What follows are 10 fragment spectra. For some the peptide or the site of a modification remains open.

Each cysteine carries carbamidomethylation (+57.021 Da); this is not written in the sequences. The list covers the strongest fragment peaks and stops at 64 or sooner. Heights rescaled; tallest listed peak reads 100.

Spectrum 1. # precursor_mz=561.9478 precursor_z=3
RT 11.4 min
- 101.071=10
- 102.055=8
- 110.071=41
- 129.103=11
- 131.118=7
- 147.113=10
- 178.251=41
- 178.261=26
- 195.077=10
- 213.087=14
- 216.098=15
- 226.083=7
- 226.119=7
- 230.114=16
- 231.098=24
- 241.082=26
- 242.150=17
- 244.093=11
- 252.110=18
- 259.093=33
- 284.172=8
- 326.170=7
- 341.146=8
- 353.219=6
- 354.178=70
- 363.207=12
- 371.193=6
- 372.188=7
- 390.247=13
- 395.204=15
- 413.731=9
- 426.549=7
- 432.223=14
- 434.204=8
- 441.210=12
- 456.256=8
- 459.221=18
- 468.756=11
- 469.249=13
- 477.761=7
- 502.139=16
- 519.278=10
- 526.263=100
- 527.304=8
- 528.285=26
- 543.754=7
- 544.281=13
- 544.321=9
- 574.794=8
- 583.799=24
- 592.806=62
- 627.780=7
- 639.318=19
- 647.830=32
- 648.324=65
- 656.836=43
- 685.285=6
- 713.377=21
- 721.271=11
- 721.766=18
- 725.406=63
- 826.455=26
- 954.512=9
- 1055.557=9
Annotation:
mz,ion
147.11,y1 +K
390.25,y3 +SR
527.30,y4 +H
725.41,y6 +PT
363.21,y6++
826.46,y7 +T
413.73,y7++
954.51,y8 +Q
477.76,y8++
1055.56,y9 +T
528.29,y9++
592.81,y10++ +E
656.84,y11++ +Q
713.38,y12++ +I
259.09,b2 +EE
129.10,y1-H2O
468.76,y8-H2O++
469.25,y8-NH3++
519.28,y9-H2O++
583.80,y10-H2O++
647.83,y11-H2O++
648.32,y11-NH3++
241.08,b2-H2O
102.06,a1
231.10,a2
230.11,int(TQ)
242.15,int(IQ)
371.19,int(EIQ)
101.07,imm. Q
110.07,imm. H
Peptide candidates:
1. EEIQETQTPTHSRK (confident, 99%)
Calculated mass: 1682.8224 Da; Precursor mass error: -0.5 ppm; Measured neutral mass: 1682.822 Da; Order not fixed by the main ion series: P9-T10, S12-R13

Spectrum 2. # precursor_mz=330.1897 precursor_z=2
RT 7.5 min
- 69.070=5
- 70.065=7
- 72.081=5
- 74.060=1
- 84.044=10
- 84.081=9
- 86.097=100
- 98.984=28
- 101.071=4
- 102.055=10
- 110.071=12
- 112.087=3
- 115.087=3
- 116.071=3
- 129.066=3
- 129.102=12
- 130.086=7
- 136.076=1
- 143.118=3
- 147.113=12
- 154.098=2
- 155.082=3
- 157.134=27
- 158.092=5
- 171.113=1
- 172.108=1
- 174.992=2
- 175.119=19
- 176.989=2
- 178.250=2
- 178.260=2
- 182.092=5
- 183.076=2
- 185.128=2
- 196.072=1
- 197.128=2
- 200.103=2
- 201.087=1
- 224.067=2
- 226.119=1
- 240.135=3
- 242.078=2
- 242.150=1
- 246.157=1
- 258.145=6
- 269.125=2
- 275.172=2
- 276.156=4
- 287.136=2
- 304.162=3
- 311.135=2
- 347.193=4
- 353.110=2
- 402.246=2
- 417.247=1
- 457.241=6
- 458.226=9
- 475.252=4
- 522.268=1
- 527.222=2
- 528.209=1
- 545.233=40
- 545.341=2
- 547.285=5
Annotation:
mz,ion
147.11,y1 +K
276.16,y2 +E
347.19,y3 +A
475.25,y5 +GA
185.13,b2 +AL
242.15,b3 +G
129.10,y1-H2O
130.09,y1-NH3
258.15,y2-H2O
457.24,y5-H2O
458.23,y5-NH3
157.13,a2
101.07,int(GA-CO)
129.07,int(GA)
143.12,int(LG-CO)
171.11,int(LG)
183.08,int(AE-H2O)
200.10,int(GAA)
201.09,int(AE)
84.04,imm. E-H2O
84.08,imm. K-NH3
86.10,imm. L/I
102.06,imm. E
Peptide candidates:
1. ALGAAEK (fairly confident, 95%)
Calculated mass: 658.3650 Da; Precursor mass error: -0.2 ppm; Measured neutral mass: 658.365 Da; Order not fixed by the main ion series: A1-L2

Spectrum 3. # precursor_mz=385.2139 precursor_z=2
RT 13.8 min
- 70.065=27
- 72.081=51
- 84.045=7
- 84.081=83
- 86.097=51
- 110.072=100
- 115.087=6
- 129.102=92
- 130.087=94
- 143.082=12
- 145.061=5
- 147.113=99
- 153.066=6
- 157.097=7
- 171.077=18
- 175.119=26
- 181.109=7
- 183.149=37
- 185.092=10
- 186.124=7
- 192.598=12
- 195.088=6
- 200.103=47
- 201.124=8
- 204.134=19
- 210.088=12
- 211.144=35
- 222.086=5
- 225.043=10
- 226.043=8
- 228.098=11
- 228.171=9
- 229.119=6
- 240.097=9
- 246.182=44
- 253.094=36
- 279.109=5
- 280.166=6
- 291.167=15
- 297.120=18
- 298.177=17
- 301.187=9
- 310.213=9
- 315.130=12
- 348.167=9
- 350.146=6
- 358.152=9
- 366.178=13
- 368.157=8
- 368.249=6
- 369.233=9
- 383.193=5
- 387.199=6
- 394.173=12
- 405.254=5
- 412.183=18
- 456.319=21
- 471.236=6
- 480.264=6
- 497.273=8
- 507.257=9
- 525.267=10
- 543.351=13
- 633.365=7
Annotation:
mz,ion
147.11,y1 +K
204.13,y2 +G
291.17,y3 +S
253.09,b2 +HD
366.18,b3 +I
129.10,y1-H2O
130.09,y1-NH3
186.12,y2-H2O
348.17,b3-H2O
84.08,imm. K-NH3
86.10,imm. L/I
110.07,imm. H
Peptide candidates:
1. HDILSGK (confident, 99%)
Calculated mass: 768.4130 Da; Precursor mass error: +0.3 ppm; Measured neutral mass: 768.413 Da; Order not fixed by the main ion series: H1-D2

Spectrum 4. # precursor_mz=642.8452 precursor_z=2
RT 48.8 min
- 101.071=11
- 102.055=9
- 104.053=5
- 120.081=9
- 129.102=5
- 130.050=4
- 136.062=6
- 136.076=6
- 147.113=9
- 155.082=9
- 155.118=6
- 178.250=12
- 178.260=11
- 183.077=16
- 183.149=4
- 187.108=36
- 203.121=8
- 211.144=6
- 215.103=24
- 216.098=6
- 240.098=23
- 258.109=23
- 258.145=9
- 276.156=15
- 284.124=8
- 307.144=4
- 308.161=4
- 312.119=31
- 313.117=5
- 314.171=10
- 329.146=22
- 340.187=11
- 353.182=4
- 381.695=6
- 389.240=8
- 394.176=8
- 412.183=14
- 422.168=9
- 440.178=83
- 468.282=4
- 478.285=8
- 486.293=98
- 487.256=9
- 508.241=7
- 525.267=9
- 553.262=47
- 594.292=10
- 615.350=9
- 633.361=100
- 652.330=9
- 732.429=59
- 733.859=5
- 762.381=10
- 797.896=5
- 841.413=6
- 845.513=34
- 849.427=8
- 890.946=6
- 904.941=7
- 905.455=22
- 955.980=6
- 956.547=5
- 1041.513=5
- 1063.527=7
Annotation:
mz,ion
147.11,y1 +K
276.16,y2 +E
389.24,y3 +L
486.29,y4 +P
633.36,y5 +F
732.43,y6 +V
845.51,y7 +L
183.08,b2 +[-17.0265]-QA
312.12,b3 +E
440.18,b4 +Q
553.26,b5 +L
652.33,b6 +V
129.10,y1-H2O
258.15,y2-H2O
468.28,y4-H2O
615.35,y5-H2O
956.55,y8-NH3
478.29,y8-H2O++
422.17,b4-H2O
155.08,a2
284.12,a3
412.18,a4
525.27,a5
183.15,int(PL-CO)
211.14,int(PL)
240.10,int(EQ-H2O)
258.11,int(EQ)
329.15,int(AEQ)
340.19,int(PLE)
487.26,int(FPLE)
101.07,imm. Q
102.06,imm. E
120.08,imm. F
Peptide candidates:
1. [-17.0265]-QAEQLVFPLEK (confident, 99%)
Calculated mass: 1283.6762 Da; Precursor mass error: -0.2 ppm; Measured neutral mass: 1283.676 Da; Order not fixed by the main ion series: Q1-A2

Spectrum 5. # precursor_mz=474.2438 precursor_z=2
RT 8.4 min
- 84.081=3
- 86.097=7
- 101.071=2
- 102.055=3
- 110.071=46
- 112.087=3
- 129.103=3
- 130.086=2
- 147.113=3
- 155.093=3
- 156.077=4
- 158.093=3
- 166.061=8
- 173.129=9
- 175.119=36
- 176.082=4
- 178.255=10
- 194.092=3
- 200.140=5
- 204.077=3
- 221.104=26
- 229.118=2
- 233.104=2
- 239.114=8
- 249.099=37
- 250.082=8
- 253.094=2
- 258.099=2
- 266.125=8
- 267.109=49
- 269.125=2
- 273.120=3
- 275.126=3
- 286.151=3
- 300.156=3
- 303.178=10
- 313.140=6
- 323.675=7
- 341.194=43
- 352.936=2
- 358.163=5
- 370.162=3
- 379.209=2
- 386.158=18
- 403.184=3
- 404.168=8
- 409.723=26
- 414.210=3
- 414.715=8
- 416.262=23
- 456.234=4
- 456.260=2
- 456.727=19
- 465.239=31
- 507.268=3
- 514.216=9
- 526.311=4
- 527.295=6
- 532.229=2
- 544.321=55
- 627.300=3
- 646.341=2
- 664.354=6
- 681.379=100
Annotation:
mz,ion
175.12,y1 +R
303.18,y2 +Q
416.26,y3 +L
544.32,y4 +Q
681.38,y5 +H
341.19,y5++
409.72,y6++ +H
267.11,b2 +EH
404.17,b3 +H
532.23,b4 +Q
158.09,y1-NH3
286.15,y2-NH3
526.31,y4-H2O
527.30,y4-NH3
664.35,y5-NH3
249.10,b2-H2O
386.16,b3-H2O
514.22,b4-H2O
627.30,b5-H2O
102.06,a1
239.11,a2
465.24,prec-H2O++
266.13,int(HQ)
275.13,int(HH)
379.21,int(HQL)
403.18,int(HHQ)
507.27,int(HQLQ)
86.10,imm. L/I
101.07,imm. Q
110.07,imm. H
112.09,imm. R-NH3
Peptide candidates:
1. EHHQLQR (confident, 99%)
Calculated mass: 946.4733 Da; Precursor mass error: -0.3 ppm; Measured neutral mass: 946.473 Da; Order not fixed by the main ion series: none

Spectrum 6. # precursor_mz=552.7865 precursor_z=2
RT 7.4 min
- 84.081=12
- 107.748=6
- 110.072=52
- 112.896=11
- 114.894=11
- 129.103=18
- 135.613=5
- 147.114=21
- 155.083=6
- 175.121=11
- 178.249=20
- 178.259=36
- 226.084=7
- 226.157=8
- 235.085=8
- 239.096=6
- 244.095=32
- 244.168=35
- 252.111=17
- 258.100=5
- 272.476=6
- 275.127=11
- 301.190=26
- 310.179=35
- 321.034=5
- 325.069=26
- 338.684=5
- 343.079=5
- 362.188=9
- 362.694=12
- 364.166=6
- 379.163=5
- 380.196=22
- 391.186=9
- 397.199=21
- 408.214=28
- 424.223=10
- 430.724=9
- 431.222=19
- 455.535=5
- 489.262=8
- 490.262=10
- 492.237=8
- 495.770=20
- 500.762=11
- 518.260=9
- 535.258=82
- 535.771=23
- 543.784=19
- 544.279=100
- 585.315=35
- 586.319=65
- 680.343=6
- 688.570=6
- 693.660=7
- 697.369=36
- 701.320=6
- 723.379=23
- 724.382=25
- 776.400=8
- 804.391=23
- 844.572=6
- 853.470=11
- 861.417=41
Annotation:
mz,ion
147.11,y1 +K
244.17,y2 +P
301.19,y3 +G
697.37,y8
853.47,y9 +R
495.77,y10++ +H
252.11,b2 +NH
408.21,b3 +R
804.39,b8
861.42,b9 +G
129.10,y1-H2O
226.16,y2-H2O
680.34,y8-NH3
235.09,b2-NH3
391.19,b3-NH3
776.40,a8
543.78,prec-H2O++
544.28,prec-NH3++
84.08,imm. K-NH3
110.07,imm. H
Peptide candidates:
1. NHRPGNGAGPK (confident, 99%)
Calculated mass: 1103.5584 Da; Precursor mass error: +0.0 ppm; Measured neutral mass: 1103.558 Da; Order not fixed by the main ion series: P4-A8

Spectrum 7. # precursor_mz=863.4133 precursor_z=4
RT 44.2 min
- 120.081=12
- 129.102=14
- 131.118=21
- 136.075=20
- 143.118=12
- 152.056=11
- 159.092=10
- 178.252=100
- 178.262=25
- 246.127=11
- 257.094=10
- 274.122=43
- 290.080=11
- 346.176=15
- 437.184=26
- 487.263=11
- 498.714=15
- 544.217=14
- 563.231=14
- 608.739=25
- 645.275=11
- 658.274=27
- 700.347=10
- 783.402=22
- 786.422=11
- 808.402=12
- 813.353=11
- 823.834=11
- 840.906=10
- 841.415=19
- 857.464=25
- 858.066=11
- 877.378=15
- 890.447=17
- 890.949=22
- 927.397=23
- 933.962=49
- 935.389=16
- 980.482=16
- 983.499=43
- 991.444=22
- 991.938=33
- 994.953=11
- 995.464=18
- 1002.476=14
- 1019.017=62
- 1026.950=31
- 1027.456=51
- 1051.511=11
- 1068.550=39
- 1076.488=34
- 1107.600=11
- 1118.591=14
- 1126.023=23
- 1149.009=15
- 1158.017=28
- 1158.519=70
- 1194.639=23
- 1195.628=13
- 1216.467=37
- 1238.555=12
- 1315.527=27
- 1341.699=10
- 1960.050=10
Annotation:
mz,ion
487.26,y4
786.42,y6 +WI
857.46,y7 +A
1107.60,y9 +HL
1194.64,y10 +S
1341.70,y11 +F
783.40,y13++ +SH
840.91,y14++ +D
890.45,y15++ +V
933.96,y16++ +S
983.50,y17++ +V
1019.02,y18++ +A
1068.55,y19++ +V
813.35,b7
927.40,b8 +N
544.22,b9++ +C
1216.47,b10 +E
608.74,b10++
1315.53,b11 +V
658.27,b11++
120.08,imm. F
159.09,imm. W
890.95,y15++ isotope
Peptide candidates:
1. ANEFHDVNCEVVAVSVDSHFSHLAWINTPR (confident, 99%)
Calculated mass: 3449.6211 Da; Precursor mass error: +0.9 ppm; Measured neutral mass: 3449.624 Da; Order not fixed by the main ion series: A1-V7, S18-H19, H22-L23, W25-I26, N27-R30

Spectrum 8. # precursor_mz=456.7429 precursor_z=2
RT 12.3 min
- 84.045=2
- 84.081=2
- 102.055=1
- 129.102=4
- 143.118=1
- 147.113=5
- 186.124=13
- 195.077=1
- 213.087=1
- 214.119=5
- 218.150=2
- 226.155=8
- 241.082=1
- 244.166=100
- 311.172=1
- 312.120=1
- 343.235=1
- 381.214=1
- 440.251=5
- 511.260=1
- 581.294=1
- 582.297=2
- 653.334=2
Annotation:
mz,ion
147.11,y1 +K
129.10,y1-H2O
143.12,a2
84.05,imm. E-H2O
84.08,imm. K-NH3
102.06,imm. E
Peptide candidates:
1. GISHLEEK (tentative, 60%)
Measured neutral mass: 911.471 Da

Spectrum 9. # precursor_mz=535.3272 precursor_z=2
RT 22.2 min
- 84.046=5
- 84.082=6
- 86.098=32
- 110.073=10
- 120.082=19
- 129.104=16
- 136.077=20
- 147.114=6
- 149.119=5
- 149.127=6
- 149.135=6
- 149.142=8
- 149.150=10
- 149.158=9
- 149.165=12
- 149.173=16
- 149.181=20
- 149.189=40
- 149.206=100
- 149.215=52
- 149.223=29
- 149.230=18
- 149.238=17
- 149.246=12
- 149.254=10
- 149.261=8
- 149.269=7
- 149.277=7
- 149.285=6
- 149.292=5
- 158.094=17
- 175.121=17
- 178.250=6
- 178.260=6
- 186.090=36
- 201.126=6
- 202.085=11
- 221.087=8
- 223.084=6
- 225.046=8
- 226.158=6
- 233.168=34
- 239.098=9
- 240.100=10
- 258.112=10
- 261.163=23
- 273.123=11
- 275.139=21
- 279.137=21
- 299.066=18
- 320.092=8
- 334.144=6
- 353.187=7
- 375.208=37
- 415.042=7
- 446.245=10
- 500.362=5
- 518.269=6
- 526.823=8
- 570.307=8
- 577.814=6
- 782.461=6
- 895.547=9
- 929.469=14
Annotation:
mz,ion
175.12,y1 +R
500.36,y4 +LVL
570.31,b5
782.46,b7 +LV
895.55,b8 +L
158.09,y1-NH3
526.82,prec-NH3++
86.10,imm. L/I
Peptide candidates:
1. LANRDLVLR (fairly confident, 90%)
Calculated mass: 1068.6404 Da; Precursor mass error: -0.5 ppm; Measured neutral mass: 1068.640 Da; Order not fixed by the main ion series: L1-D5, L6-V7

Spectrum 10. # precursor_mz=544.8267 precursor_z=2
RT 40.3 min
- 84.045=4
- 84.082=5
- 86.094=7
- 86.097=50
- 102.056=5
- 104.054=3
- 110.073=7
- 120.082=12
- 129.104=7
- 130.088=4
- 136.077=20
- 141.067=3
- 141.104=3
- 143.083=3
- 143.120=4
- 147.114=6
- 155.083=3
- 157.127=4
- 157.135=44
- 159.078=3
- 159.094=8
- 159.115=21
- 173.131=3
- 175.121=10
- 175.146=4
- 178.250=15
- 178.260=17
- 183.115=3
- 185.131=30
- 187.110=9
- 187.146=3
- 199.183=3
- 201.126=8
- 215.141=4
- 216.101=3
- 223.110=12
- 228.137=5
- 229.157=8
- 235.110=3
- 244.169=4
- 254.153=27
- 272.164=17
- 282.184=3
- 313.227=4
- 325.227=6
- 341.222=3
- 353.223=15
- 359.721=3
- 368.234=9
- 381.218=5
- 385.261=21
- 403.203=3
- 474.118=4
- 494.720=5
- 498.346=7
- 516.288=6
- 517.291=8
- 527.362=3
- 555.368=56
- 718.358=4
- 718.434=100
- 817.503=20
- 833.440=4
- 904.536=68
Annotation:
mz,ion
175.12,y1 +R
385.26,y3 +PI
498.35,y4 +L
555.37,y5 +G
718.43,y6 +Y
359.72,y6++
817.50,y7 +V
904.54,y8 +S
185.13,b2 +AL
272.16,b3 +S
368.23,y3-NH3
254.15,b3-H2O
353.22,b4-H2O
516.29,b5-H2O
157.14,a2
244.17,a3
159.12,int(SV-CO)
173.13,int(LS-CO)
183.12,int(LS-H2O)
187.11,int(SV)
201.13,int(LS)
86.10,imm. L/I
136.08,imm. Y
Peptide candidates:
1. ALSVYGLPIR (confident, 99%)
Calculated mass: 1087.6390 Da; Precursor mass error: -0.1 ppm; Measured neutral mass: 1087.639 Da; Order not fixed by the main ion series: A1-L2, P8-I9

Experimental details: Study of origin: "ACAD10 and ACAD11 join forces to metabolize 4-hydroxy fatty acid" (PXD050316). The biological material was derived from Homo sapiens. HA/SBP-tagged ACAD10 affinity-purified from HepG2 lysate with anti-HA or streptavidin beads; S-Trap digestion with trypsin/LysC; nano-LC reversed-phase C18 gradient; Orbitrap Fusion Lumos DDA with HCD, Orbitrap MS1/MS2; Proteome Discoverer Sequest search. Recorded for this sample: material: cell lysate affinity pull-down; extract: anti-HA pull-down. The proteins were cleaved with trypsin. Fragmentation: HCD; instrument: Orbitrap Fusion Lumos.